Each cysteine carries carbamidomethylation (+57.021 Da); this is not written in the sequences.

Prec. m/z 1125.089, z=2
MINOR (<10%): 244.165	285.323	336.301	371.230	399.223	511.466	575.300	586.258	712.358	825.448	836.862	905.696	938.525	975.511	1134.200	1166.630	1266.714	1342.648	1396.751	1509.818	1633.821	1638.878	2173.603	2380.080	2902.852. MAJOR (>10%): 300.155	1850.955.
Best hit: GELVPDELMVDLILHELDAK
Reliability: very high
Monoisotopic mass: 2248.1661 Da | Bond coverage: 10 of 19 | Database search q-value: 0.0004 | Protein's organism: Nematostella vectensis
Ion assignments:
* 1850.955 = y16
* 300.155 = b3
* 399.223 = b4
* 1166.630 = y10
* 975.511 = y17++
* 712.358 = y6
* 371.230 = a4
* 1396.751 = y12
* 1638.878 = y14
* 825.448 = y7
* 575.300 = y5
* 938.525 = y8
* 1509.818 = y13

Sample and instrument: Sample origin: Nematostella vectensis. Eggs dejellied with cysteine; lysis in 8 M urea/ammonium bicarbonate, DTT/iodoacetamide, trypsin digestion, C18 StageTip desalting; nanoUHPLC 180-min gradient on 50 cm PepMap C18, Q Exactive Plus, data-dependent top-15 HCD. Proteolytic enzyme: trypsin. These are deconvoluted peaks, so an ion of higher charge, the precursor included, can appear at its 1+ m/z.